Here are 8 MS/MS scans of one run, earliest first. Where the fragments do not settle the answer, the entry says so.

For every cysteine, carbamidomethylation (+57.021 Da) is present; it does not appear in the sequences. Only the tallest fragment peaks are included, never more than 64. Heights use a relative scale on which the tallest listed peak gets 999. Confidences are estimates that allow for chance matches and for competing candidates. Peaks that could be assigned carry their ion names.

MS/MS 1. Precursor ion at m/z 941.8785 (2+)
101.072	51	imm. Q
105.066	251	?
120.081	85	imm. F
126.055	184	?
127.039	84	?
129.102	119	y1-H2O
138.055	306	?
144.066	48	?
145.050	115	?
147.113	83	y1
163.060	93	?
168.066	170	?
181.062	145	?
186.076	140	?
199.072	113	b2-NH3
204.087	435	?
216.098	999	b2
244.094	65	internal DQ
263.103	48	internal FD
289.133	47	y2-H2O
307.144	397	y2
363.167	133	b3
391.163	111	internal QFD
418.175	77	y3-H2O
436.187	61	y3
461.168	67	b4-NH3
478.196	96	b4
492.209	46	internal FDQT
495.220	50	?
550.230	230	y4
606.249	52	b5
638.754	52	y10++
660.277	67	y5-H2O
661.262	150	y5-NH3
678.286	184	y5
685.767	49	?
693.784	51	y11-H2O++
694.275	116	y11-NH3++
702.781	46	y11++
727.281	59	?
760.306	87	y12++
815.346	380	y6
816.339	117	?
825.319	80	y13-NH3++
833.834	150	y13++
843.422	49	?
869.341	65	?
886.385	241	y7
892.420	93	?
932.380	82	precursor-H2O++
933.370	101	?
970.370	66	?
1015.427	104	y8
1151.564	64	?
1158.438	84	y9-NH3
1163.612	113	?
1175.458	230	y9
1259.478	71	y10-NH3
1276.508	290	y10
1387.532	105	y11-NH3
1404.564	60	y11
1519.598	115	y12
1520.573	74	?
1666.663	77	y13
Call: SQFDQTCEAHQNECK as its M+1 isotope (99%)
Chemical formula: C74H112N24O30S2

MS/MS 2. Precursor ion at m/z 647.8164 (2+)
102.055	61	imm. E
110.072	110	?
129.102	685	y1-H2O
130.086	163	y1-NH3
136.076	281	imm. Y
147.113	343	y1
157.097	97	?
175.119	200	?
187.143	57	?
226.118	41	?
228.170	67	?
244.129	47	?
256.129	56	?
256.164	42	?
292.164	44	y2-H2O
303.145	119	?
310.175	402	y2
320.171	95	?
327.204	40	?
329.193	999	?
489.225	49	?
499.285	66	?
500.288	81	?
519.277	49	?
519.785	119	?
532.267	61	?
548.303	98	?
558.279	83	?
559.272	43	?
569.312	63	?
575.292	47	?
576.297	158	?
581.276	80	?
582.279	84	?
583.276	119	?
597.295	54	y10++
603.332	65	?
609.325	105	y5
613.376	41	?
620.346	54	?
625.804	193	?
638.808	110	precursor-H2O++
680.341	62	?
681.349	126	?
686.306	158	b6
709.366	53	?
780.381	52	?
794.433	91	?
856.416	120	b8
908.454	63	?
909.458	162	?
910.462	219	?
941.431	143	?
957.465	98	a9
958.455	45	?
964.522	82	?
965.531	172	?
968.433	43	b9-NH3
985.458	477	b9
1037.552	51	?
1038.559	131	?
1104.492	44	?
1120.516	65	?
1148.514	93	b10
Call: TPTRDDLGEYK (99%)
Chemical formula: C55H87N15O21
Error: -1.4 ppm

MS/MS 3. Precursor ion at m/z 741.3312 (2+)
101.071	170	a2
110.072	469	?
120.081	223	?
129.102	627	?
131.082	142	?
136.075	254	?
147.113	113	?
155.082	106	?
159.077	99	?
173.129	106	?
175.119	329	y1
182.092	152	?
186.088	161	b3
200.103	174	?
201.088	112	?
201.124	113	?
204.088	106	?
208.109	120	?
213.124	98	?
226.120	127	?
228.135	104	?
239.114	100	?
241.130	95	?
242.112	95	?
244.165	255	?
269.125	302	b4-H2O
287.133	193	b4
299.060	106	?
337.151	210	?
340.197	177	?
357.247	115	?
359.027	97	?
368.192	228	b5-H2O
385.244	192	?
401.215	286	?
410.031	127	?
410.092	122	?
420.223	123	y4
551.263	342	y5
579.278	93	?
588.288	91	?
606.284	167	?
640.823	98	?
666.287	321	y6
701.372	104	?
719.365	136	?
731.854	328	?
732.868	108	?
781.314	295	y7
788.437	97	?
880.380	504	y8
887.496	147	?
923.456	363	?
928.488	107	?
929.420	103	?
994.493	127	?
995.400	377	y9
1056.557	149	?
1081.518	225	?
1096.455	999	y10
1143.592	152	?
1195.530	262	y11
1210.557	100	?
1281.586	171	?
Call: GAGTVTDVDDMSTGR (99%)
Chemical formula: C57H96N18O26S
Error: +1.0 ppm

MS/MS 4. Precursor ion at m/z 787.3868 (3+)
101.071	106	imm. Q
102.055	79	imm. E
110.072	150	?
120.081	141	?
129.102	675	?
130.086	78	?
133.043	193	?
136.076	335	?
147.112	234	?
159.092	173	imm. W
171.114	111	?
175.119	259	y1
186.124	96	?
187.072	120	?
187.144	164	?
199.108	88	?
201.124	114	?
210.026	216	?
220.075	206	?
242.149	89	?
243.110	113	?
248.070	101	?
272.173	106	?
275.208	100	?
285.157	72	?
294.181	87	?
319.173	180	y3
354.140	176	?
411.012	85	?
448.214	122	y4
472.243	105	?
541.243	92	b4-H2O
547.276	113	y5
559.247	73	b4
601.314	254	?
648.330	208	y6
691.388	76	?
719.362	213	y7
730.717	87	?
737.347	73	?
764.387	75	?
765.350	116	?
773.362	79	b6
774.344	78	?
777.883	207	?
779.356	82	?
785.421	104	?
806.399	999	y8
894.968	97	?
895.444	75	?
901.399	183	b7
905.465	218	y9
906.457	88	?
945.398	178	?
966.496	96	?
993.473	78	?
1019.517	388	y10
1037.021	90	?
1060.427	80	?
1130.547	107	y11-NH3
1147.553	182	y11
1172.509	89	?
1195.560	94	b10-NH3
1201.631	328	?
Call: WDKEVDQPTLQNVSATVESGR as its M+1 isotope (98%)
Chemical formula: C100H159N29O37

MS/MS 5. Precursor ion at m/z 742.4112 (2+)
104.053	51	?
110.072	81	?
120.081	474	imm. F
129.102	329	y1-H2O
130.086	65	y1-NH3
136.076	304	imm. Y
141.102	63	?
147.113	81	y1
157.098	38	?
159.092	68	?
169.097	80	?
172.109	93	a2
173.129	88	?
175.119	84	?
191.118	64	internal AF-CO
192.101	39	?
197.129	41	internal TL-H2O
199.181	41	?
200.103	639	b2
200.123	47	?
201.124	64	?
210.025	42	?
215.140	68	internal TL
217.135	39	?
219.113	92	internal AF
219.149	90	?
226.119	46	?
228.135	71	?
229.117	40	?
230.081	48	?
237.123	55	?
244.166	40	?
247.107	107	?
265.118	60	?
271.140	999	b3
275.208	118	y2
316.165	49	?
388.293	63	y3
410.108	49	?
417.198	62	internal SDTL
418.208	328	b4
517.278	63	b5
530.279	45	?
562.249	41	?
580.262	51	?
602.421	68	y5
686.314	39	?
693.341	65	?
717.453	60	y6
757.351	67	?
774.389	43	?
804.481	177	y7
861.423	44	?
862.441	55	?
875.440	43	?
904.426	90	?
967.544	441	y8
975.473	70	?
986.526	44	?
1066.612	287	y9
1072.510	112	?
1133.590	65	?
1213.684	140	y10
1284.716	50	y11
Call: [Carbamyl]-GVAFVYSDTLLKK (85%)
Chemical formula: C69H110N16O20
Error: -0.3 ppm

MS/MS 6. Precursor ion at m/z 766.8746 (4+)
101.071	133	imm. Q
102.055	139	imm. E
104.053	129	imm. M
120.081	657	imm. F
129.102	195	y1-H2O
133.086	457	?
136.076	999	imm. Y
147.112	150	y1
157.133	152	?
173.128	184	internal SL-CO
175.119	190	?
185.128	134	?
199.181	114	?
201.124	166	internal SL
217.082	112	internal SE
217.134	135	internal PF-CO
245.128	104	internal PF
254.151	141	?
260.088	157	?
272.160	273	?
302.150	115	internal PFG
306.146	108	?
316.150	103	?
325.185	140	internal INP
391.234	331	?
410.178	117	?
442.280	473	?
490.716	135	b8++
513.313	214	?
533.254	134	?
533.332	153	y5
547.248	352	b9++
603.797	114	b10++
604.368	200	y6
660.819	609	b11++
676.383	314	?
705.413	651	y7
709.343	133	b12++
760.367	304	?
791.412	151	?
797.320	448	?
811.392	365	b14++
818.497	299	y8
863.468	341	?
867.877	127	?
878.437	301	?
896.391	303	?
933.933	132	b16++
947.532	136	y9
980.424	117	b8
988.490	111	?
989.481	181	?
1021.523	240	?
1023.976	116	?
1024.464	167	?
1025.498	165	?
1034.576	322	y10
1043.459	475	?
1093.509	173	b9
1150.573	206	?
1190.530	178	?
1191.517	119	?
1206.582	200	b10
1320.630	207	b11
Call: VSQDHEHFLINPFGMNYSEITASSLVK as its M+1 isotope (85%); alternatively VSQDHEHFLINPFGMN[Deamidated]YSEITASSLVK (10%)
The extra dalton could be deamidation or an isotope peak.
Chemical formula: C137H207N35O43S

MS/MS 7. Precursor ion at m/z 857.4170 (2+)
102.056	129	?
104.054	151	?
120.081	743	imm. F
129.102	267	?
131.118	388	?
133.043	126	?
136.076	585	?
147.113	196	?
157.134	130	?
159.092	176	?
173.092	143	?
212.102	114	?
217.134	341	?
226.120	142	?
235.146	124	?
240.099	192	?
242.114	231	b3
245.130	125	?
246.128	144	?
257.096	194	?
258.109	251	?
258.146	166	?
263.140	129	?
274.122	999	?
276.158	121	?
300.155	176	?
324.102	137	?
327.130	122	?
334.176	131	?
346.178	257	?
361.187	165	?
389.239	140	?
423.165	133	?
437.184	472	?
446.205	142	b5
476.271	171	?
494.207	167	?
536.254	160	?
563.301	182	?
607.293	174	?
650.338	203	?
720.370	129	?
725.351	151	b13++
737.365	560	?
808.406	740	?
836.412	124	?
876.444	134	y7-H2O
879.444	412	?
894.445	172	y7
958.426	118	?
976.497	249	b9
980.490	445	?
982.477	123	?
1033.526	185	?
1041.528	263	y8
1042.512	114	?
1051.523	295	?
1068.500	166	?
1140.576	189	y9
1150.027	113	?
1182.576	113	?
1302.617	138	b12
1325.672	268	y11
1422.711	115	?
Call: SGPFGQVFRPDNFVF (99%)
Chemical formula: C82H112N20O21
Error: -6.8 ppm

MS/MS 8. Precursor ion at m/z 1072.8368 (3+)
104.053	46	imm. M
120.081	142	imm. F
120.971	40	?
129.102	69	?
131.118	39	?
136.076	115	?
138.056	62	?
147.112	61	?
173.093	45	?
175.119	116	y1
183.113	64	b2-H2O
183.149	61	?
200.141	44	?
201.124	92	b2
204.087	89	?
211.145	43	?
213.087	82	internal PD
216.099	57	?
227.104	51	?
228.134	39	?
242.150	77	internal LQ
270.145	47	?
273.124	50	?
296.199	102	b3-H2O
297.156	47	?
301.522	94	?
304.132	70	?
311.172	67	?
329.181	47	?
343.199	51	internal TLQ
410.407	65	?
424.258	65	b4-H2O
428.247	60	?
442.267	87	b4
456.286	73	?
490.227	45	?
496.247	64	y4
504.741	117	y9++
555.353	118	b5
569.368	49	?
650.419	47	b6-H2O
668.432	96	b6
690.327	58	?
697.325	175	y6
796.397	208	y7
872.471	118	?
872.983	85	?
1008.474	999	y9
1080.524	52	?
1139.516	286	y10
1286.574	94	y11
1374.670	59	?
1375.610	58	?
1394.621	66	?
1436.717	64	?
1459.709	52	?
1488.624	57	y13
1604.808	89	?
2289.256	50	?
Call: VTLQLLDQDSGQTN[Deamidated]LTDSFMPDVNSSSFR (55%); alternatively VTLQLLDQDSGQ[Deamidated]TNLTDSFMPDVNSSSFR (10%); alternatively VTLQLLDQ[Deamidated]DSGQTNLTDSFMPDVNSSSFR (10%); alternatively VTLQLLDQDSGQTNLTDSFMPDVNSSSFR as its M+1 isotope (5%)
The extra dalton could be deamidation or an isotope peak.

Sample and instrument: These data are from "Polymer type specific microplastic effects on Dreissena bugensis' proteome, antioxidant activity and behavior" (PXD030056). The sample was obtained from Dreissena rostriformis bugensis. Experimental condition: material: digestive gland. The digest was prepared with trypsin. Measurements were performed with Q Exactive HF-X as the instrument.